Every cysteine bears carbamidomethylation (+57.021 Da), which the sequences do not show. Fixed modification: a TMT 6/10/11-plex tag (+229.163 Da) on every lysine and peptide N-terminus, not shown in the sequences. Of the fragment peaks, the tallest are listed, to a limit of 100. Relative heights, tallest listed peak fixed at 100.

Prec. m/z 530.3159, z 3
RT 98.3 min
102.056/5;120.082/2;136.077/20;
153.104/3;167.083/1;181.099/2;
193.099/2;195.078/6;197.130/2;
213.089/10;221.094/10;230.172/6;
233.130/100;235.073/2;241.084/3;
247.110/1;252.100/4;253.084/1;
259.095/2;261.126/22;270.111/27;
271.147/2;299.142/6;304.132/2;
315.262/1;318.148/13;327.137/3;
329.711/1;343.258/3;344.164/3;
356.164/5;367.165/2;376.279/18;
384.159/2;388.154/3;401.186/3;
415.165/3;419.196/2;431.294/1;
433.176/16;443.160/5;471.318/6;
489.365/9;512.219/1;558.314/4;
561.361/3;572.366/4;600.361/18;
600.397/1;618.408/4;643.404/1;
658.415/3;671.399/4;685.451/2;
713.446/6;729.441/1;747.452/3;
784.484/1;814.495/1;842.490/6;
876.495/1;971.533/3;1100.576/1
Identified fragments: immonium E (102.056); tag ion (230.172); a1 (315.262); b1 (343.258); y1 (376.279); b2 (471.318); y2 (489.365); a3 (572.366); b3 (600.361); y3-H2O (600.397); y3 (618.408); a4 (685.451); b4 (713.446); y4-H2O (729.441); y4 (747.452); a5 (814.495); b5 (842.490); y5 (876.495); b6 (971.533); b7 (1100.576)
Best hit: LQELEEEIK (confidence 99%)
Chemical formula: C65[13C]8H123N13[15N]2O23 | Precursor mass error: +8.4 ppm | Backbone bonds with an ion: 8 of 8 | From protein: DNA-directed DNA polymerase (Dhaf_0050, B8FY14) | Species: Desulfitobacterium hafniense | Observed mass: 1587.926 Da

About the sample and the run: This one is from Desulfitobacterium hafniense DCB-2. Sample conditions: strain: DCB-2; material: cells; extract: OFF-Gel peptide fraction; fraction: 01. The proteins underwent trypsin digestion. The measurements used Orbitrap Fusion Lumos as the mass spectrometer and HCD for fragmentation.